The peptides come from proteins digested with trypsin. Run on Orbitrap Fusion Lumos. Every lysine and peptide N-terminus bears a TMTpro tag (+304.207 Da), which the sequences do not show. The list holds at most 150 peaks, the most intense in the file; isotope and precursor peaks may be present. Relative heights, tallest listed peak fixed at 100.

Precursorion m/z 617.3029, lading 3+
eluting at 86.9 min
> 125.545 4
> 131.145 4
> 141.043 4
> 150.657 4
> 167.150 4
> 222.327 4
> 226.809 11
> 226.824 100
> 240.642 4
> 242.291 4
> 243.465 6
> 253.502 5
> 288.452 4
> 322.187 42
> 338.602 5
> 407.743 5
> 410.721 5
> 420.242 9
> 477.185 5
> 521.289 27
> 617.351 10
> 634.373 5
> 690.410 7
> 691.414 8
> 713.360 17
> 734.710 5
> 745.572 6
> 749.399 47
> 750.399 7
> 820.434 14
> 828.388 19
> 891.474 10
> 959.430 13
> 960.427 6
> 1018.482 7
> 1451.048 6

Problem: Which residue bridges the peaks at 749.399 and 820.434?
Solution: The spacing comes out at 71.035. That corresponds to alanine (A), residue mass 71.037.

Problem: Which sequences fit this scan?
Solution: {"DTLDAAMDYLDFR": "99%"}

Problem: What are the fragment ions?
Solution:
  749.399 b4+
  322.187 y2+
  521.289 b2+
  828.388 y6+
  713.360 y5+
  820.434 b5+
  959.430 y7+
  891.474 b6+
  420.242 b1+
  750.399 b4+ isotope
  960.427 y7+ isotope
  634.373 b3+
  131.145 reporter

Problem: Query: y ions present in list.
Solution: y2, y5, y6 and y7.

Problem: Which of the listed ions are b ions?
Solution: b1, b2, b3, b4, b5 and b6.

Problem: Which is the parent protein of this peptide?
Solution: Uncharacterized protein (Bd0895, Q6MPG0), residues 365 to 377.

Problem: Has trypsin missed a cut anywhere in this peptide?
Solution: Missed cleavages: none.